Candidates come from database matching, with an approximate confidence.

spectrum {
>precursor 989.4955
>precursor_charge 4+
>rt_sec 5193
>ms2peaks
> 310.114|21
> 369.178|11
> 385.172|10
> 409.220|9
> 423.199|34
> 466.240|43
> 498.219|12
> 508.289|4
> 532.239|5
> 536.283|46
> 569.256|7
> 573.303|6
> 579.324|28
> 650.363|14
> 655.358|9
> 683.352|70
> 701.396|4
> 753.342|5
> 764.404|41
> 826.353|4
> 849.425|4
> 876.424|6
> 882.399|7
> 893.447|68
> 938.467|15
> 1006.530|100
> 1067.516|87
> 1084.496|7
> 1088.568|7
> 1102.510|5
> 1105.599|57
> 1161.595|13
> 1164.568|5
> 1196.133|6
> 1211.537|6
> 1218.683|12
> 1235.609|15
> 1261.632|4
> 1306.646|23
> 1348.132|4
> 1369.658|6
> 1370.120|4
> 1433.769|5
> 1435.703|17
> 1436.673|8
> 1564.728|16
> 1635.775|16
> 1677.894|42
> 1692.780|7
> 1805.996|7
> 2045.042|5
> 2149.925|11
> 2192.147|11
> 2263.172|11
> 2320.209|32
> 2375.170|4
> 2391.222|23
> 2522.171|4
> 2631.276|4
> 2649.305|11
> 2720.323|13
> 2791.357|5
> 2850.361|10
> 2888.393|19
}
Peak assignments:
409.220 → y3 +YAR
466.240 → y4 +G
579.324 → y5 +L
650.363 → y6 +A
764.404 → y7 +N
893.447 → y8 +E
1006.530 → y9 +I
1105.599 → y10 +V
1218.683 → y11 +L
1433.769 → y13 +SQ
1677.894 → y15 +PF
1805.996 → y16 +K
2192.147 → y19 +EQE
2263.172 → y20 +A
2320.209 → y21 +G
2391.222 → y22 +A
1196.133 → y22 2+
2649.305 → y24 +EE
2720.323 → y25 +A
2791.357 → y26 +A
2888.393 → y27 +P
1261.632 → y35 3+
310.114 → b3 +DGH
423.199 → b4 +I
536.283 → b5 +I
683.352 → b6 +F
938.467 → b9 +PSA
1067.516 → b10 +E
1164.568 → b11 +P
1235.609 → b12 +A
1306.646 → b13 +A
1435.703 → b14 +E
1564.728 → b15 +E
1635.775 → b16 +A
1692.780 → b17 +G
882.399 → b18 2+ +A
2522.171 → b24
2850.361 → b27 +SQL
876.424 → y8-NH3
1088.568 → y10-NH3
2631.276 → y24-H2O
849.425 → b8-H2O
508.289 → a5
655.358 → a6
369.178 → int(AEPA)
385.172 → int(PSAE)
498.219 → int(PAAEE)
569.256 → int(PAAEEA)
573.303 → int(PFSQL)
Possible peptides: {"DGHIIFPSAEPAAEEAGAEQEKPFSQLVIENALGYAR": "99%"}
Modified residues: none | Matched intensity: 92% | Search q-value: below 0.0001 | Source protein: CSN8/PSMD8/EIF3K domain-containing protein (SMACR_03534, A0A8S9A2V4) | Taxon: Sordaria macrospora | Observed mass: 3953.953 Da

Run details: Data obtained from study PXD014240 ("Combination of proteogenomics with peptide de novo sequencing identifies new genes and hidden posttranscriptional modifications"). This one is from Sordaria macrospora. Experimental condition: strain: R19027 (wild type); genotype: wild type; genome: PRJNA391581; material: mycelium; time: 7 days; medium: BMM liquid medium; method: trypsin digestion, pH 8. Peptides were generated by digestion with trypsin.